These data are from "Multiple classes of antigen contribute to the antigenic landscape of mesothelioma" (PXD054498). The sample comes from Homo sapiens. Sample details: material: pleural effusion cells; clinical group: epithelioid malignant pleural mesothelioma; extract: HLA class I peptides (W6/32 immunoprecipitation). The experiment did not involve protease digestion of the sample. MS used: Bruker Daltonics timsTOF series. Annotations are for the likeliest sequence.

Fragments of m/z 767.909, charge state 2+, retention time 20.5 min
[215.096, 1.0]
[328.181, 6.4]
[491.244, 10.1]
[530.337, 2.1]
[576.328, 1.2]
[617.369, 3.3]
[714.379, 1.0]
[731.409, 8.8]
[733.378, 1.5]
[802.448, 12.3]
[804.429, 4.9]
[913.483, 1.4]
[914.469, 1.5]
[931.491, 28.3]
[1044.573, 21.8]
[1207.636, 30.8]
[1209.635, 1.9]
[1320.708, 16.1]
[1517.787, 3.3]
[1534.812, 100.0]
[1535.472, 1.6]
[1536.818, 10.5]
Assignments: 530.337 (y5+), 617.369 (y6+), 731.409 (y7+), 802.448 (y8+), 931.491 (y9+), 1044.573 (y10+), 1207.636 (y11+), 1320.708 (y12+), 215.096 (b2+), 328.181 (b3+), 491.244 (b4+), 733.378 (b6+), 714.379 (y7-NH3+), 913.483 (y9-H2O+), 914.469 (y9-NH3+), 1534.812 (precursor+)
Ranked matches:
1) DVIYIEANSGAVKR | 99%
PTMs: none; Elemental formula: C67H111N19O22; Cleavages seen: 8 of 13; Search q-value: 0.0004; Source protein: RuvB-like 1 (RUVBL1, Q9Y265); Residues: 189-202